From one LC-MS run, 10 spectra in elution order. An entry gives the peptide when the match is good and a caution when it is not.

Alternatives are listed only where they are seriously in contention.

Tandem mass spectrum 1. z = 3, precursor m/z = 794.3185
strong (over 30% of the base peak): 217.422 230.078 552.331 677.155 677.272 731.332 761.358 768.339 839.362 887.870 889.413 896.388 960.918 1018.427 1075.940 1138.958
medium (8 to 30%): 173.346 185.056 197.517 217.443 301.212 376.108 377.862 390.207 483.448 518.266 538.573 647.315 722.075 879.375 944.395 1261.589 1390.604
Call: NDDDENSEAEDEKQNEQQSR at M+1 (confidence 99%)
Formula: C89H138N30O47; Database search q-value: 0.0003
Assignments: 390.207 (y3), 518.266 (y4), 647.315 (y5), 761.358 (y6), 889.413 (y7), 1261.589 (y10), 1390.604 (y11), 731.332 (y12^2), 839.362 (y14^2), 896.388 (y15^2), 960.918 (y16^2), 1018.427 (y17^2), 1075.940 (y18^2), 230.078 (b2), 887.870 (y15-NH3^2)

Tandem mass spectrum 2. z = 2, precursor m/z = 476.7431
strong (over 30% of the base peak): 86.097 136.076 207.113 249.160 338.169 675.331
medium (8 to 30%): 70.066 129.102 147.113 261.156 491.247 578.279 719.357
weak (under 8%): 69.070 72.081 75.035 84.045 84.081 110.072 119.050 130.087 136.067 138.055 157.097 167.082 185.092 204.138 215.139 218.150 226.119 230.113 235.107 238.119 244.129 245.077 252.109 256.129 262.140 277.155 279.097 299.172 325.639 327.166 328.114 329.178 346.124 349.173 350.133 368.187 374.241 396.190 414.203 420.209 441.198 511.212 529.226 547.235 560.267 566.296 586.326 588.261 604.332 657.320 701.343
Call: YIPSAASDK at M+1 (confidence 99%)
Formula: C42H66N10O15; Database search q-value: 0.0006
Assignments: 147.113 (y1), 262.140 (y2), 349.173 (y3), 420.209 (y4), 491.247 (y5), 578.279 (y6), 675.331 (y7), 338.169 (y7^2), 277.155 (b2), 129.102 (y1-H2O), 130.087 (y1-NH3), 244.129 (y2-H2O), 560.267 (y6-H2O), 657.320 (y7-H2O), 249.160 (a2), 157.097 (int. PS-CO), 167.082 (int. PS-H2O), 185.092 (int. PS), 230.113 (int. SAA), 238.119 (int. PSA-H2O), 256.129 (int. PSA), 327.166 (int. PSAA), 529.226 (int. PSAASD), 70.066 (Imm-P), 84.081 (Imm-K-NH3), 86.097 (Imm-L/I), 136.076 (Imm-Y)

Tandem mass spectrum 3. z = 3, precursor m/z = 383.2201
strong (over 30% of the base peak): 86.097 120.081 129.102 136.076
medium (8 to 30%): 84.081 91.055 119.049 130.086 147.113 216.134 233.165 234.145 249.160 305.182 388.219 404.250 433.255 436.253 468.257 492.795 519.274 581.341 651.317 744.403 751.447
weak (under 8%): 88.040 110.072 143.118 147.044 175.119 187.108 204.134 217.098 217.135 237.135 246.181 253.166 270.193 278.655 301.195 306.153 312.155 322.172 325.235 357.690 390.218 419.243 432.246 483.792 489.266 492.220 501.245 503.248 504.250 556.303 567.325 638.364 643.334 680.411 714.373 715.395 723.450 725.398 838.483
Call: YIRPVDVASK (confidence 99%)
Formula: C52H86N14O15; Mass error: -1.1 ppm; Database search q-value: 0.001
Assignments: 147.113 (y1), 234.145 (y2), 305.182 (y3), 404.250 (y4), 519.274 (y5), 715.395 (y7), 436.253 (y8^2), 492.795 (y9^2), 433.255 (b3), 217.135 (b3^2), 744.403 (b6), 129.102 (y1-H2O), 130.086 (y1-NH3), 216.134 (y2-H2O), 483.792 (y9-H2O^2), 249.160 (a2), 270.193 (int. IR), 312.155 (int. PVD), 468.257 (int. RPVD), 84.081 (Imm-K-NH3), 86.097 (Imm-L/I), 88.040 (Imm-D), 136.076 (Imm-Y)

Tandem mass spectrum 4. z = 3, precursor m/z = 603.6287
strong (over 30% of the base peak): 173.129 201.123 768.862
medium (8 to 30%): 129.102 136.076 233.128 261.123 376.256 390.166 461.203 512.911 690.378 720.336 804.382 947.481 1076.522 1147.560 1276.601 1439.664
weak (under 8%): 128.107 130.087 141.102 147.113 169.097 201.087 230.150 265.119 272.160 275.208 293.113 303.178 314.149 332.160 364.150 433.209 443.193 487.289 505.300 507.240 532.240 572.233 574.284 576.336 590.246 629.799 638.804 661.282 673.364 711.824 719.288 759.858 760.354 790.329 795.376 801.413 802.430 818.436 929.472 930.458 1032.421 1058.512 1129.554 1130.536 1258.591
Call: SIAPYEAEEQNAETKK at M+1 (confidence 99%)
Formula: C77H122N20O30; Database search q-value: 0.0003
Assignments: 147.113 (y1), 275.208 (y2), 376.256 (y3), 505.300 (y4), 576.336 (y5), 690.378 (y6), 818.436 (y7), 947.481 (y8), 1076.522 (y9), 1147.560 (y10), 574.284 (y10^2), 1276.601 (y11), 638.804 (y11^2), 1439.664 (y12), 720.336 (y12^2), 768.862 (y13^2), 512.911 (y13^3), 804.382 (y14^2), 201.123 (b2), 272.160 (b3), 129.102 (y1-H2O), 130.087 (y1-NH3), 487.289 (y4-H2O), 801.413 (y7-NH3), 929.472 (y8-H2O), 930.458 (y8-NH3), 1058.512 (y9-H2O), 1129.554 (y10-H2O), 1130.536 (y10-NH3), 1258.591 (y11-H2O), 629.799 (y11-H2O^2), 711.824 (y12-NH3^2), 759.858 (y13-H2O^2), 760.354 (y13-NH3^2), 795.376 (y14-H2O^2), 173.129 (a2), 141.102 (int. AP-CO), 169.097 (int. AP), 201.087 (int. EA), 230.150 (int. TK), 233.128 (int. PY-CO), 261.123 (int. PY), 265.119 (int. YE-CO), 293.113 (int. YE), 332.160 (int. APY), 364.150 (int. YEA), 390.166 (int. PYE), 461.203 (int. APYE), 590.246 (int. PYEAE), 719.288 (int. PYEAEE), 136.076 (Imm-Y)

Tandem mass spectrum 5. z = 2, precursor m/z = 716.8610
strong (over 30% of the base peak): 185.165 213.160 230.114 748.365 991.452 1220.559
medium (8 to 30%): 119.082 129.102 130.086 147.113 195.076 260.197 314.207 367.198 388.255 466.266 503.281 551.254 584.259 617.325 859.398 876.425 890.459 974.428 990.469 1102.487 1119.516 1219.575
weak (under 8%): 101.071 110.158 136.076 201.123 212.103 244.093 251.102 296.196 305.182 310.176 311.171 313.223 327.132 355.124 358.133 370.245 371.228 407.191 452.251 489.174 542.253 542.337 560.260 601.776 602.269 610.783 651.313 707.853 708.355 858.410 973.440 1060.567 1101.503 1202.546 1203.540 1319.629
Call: IVTQN[+0.9840]QMNDQLK (confidence 98%)
Formula: C59H101N17O22S; Mass error: +3.3 ppm; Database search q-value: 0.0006
Assignments: 147.113 (y1), 260.197 (y2), 388.255 (y3), 503.281 (y4), 617.325 (y5), 748.365 (y6), 876.425 (y7), 991.452 (y8), 1119.516 (y9), 560.260 (y9^2), 1220.559 (y10), 610.783 (y10^2), 1319.629 (y11), 213.160 (b2), 314.207 (b3), 129.102 (y1-H2O), 130.086 (y1-NH3), 370.245 (y3-H2O), 371.228 (y3-NH3), 858.410 (y7-H2O), 859.398 (y7-NH3), 973.440 (y8-H2O), 974.428 (y8-NH3), 1101.503 (y9-H2O), 1102.487 (y9-NH3), 551.254 (y9-H2O^2), 1202.546 (y10-H2O), 1203.540 (y10-NH3), 601.776 (y10-H2O^2), 602.269 (y10-NH3^2), 651.313 (y11-H2O^2), 296.196 (b3-H2O), 185.165 (a2), 707.853 (parent-H2O^2), 201.123 (int. VT), 212.103 (int. TQ-H2O), 230.114 (int. TQ), 244.093 (int. QN[+0.9840]), 358.133 (int. NDQ), 489.174 (int. N[+0.9840]QMN), 101.071 (Imm-Q), 708.355 (parent-H2O^2 M+1)

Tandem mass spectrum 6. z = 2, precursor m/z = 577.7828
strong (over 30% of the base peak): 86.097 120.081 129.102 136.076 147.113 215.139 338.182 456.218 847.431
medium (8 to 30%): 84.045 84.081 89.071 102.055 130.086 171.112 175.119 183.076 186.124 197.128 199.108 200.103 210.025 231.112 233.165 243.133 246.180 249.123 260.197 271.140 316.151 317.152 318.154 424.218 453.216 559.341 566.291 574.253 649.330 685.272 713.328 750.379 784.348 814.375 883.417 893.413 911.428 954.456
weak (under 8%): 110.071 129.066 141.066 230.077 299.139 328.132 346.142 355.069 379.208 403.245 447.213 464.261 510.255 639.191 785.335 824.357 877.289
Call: ELPTM[+15.9949]LDYR at M+1 (confidence 99%)
Formula: C50H80N12O17S; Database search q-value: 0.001
Assignments: 175.119 (y1), 338.182 (y2), 566.291 (y4), 713.328 (y5), 814.375 (y6), 911.428 (y7), 456.218 (y7^2), 243.133 (b2), 649.330 (y5-CH4SO), 750.379 (y6-CH4SO), 847.431 (y7-CH4SO), 893.413 (y7-H2O), 424.218 (y7-CH4SO^2), 447.213 (y7-H2O^2), 102.055 (a1), 215.139 (a2), 171.112 (int. PT-CO), 199.108 (int. PT), 328.132 (int. PTM[+15.9949]-H2O), 346.142 (int. PTM[+15.9949]), 574.253 (int. PTM[+15.9949]LD), 84.045 (Imm-E-H2O), 86.097 (Imm-L/I), 136.076 (Imm-Y)

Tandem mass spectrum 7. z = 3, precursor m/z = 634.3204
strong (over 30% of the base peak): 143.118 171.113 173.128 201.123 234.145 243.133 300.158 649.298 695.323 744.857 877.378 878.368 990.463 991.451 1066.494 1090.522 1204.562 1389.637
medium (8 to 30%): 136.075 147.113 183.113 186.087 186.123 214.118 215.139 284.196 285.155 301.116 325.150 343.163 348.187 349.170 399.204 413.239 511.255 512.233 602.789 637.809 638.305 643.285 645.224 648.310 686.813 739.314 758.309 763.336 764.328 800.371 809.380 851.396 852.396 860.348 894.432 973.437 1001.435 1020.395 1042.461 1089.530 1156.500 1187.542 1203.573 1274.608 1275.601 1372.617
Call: IGIEVNAN[+0.9840]VLNDHYNSK (confidence 70%); or IGIEVNANVLN[+0.9840]DHYNSK (confidence 15%); or something unlisted (confidence 15%)
Assignments (first sequence): 147.113 (y1), 234.145 (y2), 348.187 (y3), 511.255 (y4), 648.310 (y5), 763.336 (y6), 877.378 (y7), 990.463 (y8), 1089.530 (y9), 1204.562 (y10), 602.789 (y10^2), 1275.601 (y11), 638.305 (y11^2), 1389.637 (y12), 695.323 (y12^2), 744.857 (y13^2), 809.380 (y14^2), 894.432 (y16^2), 171.113 (b2), 284.196 (b3), 413.239 (b4), 860.348 (y7-NH3), 973.437 (y8-NH3), 1187.542 (y10-NH3), 1372.617 (y12-NH3), 686.813 (y12-NH3^2), 800.371 (y14-H2O^2), 143.118 (a2), 186.087 (int. NA), 186.123 (int. VN-CO), 214.118 (int. VN), 215.139 (int. IE-CO), 243.133 (int. IE), 285.155 (int. VNA), 300.158 (int. GIE), 301.116 (int. NAN[+0.9840]), 325.150 (int. EVN-H2O), 343.163 (int. EVN), 136.075 (Imm-Y)

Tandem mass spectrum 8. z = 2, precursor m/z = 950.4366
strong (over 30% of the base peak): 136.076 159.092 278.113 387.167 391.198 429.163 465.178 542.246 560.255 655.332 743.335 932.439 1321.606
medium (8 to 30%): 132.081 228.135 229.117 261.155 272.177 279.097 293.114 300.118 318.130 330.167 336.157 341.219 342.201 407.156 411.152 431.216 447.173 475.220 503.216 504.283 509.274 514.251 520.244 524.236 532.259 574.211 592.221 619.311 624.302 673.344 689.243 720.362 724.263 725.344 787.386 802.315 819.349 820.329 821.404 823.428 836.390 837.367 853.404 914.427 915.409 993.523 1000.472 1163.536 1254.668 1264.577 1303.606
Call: YDWIGTYFQTDFTGGK at M+1 (confidence 99%)
Formula: C90H119N19O27; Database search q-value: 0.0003
Assignments: 261.155 (y3), 509.274 (y5), 624.302 (y6), 725.344 (y7), 853.404 (y8), 1000.472 (y9), 1163.536 (y10), 1264.577 (y11), 1321.606 (y12), 279.097 (b2), 465.178 (b3), 1303.606 (y12-H2O), 560.255 (b4-H2O), 136.076 (Imm-Y), 159.092 (Imm-W)

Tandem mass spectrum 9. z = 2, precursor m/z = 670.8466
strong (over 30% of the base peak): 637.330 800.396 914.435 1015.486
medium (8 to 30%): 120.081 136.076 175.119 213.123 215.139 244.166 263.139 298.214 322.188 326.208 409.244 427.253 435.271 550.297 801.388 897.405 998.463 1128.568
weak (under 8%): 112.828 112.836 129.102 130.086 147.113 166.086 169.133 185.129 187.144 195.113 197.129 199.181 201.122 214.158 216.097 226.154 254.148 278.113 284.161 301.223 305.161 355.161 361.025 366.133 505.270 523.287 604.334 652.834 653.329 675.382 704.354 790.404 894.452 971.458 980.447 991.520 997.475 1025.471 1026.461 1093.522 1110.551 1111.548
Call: [+27.9949]-ALLTNYSDIFR (confidence 90%)
Formula: C61H93N15O19; Mass error: +1.1 ppm; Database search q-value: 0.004
Assignments: 175.119 (y1), 322.188 (y2), 435.271 (y3), 550.297 (y4), 637.330 (y5), 800.396 (y6), 914.435 (y7), 1015.486 (y8), 1128.568 (y9), 213.123 (b2), 326.208 (b3), 427.253 (b4), 704.354 (b6), 305.161 (y2-NH3), 897.405 (y7-NH3), 997.475 (y8-H2O), 998.463 (y8-NH3), 1110.551 (y9-H2O), 1111.548 (y9-NH3), 195.113 (b2-H2O), 409.244 (b4-H2O), 523.287 (b5-H2O), 185.129 (a2), 298.214 (a3), 187.144 (int. LT-CO), 197.129 (int. LT-H2O), 215.139 (int. LT), 216.097 (int. TN), 278.113 (int. NY), 120.081 (Imm-F), 136.076 (Imm-Y)

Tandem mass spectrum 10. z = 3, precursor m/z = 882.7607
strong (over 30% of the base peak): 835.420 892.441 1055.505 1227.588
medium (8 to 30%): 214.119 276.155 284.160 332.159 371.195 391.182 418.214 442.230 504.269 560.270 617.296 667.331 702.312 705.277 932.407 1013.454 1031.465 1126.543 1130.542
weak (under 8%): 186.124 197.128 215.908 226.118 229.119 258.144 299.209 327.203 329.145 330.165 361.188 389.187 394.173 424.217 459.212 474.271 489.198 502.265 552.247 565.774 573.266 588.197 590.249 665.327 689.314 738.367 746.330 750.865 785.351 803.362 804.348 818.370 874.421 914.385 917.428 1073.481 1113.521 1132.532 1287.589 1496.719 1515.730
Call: GGVLDMETEVVSSLTAYGPAYIDEK at M+2 (confidence 99%)
Formula: C116H182N26O42S; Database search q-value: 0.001
Assignments: 276.155 (y2), 391.182 (y3), 504.269 (y4), 667.331 (y5), 738.367 (y6), 835.420 (y7), 418.214 (y7^2), 892.441 (y8), 1055.505 (y9), 1126.543 (y10), 1227.588 (y11), 214.119 (b3), 327.203 (b4), 442.230 (b5), 573.266 (b6), 702.312 (b7), 803.362 (b8), 932.407 (b9), 1031.465 (b10), 1130.542 (b11), 258.144 (y2-H2O), 1496.719 (y14-H2O), 424.217 (b5-H2O), 785.351 (b8-H2O), 914.385 (b9-H2O), 1013.454 (b10-H2O), 186.124 (a3), 299.209 (a4), 226.118 (int. GPA), 229.119 (int. LD), 330.165 (int. TEV), 332.159 (int. PAY), 459.212 (int. ETEV), 489.198 (int. LDME), 560.270 (int. PAYID), 689.314 (int. PAYIDE)

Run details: Origin (species): Segatella baroniae B14. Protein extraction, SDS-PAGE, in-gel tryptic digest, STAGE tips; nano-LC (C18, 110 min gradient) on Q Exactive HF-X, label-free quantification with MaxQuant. Experimental condition: strain: B14; material: cells; medium: M2-B. Digested with trypsin. The experiment used HCD for fragmentation.